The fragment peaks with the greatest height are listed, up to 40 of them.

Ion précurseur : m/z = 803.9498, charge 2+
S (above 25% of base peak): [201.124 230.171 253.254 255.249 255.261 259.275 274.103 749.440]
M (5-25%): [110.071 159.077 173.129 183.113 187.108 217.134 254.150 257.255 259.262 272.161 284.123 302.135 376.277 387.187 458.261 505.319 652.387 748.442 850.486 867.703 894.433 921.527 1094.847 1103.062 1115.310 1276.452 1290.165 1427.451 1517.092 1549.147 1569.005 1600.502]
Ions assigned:
376.277 → y1 +K[+229.1629]
505.319 → y2 +E
652.387 → y3 +F
749.440 → y4 +P
850.486 → y5 +T
921.527 → y6 +A
201.124 → b2 +LS
272.161 → b3 +A
387.187 → b4 +D
183.113 → b2-H2O
254.150 → b3-H2O
173.129 → a2
274.103 → int. SAD
284.123 → int. DVS-H2O
302.135 → int. DVS
230.171 → whole tag
ID: LSADVSIATPFEK[+229.1629] (0.99)
Formula: C70[13C]4H120N15[15N]O23 | Mass error: +2.1 ppm | Explained intensity: 52% | Source protein: Vitellinogen open beta-sheet domain-containing protein (MGAL_10B011716, A0A8B6HL13) | Location: 1321-1333

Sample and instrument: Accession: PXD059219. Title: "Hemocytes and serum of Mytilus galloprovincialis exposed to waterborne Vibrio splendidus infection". The biological source of the sample is Mytilus galloprovincialis. Protease for the digest: trypsin. Data acquired on LTQ Orbitrap Elite.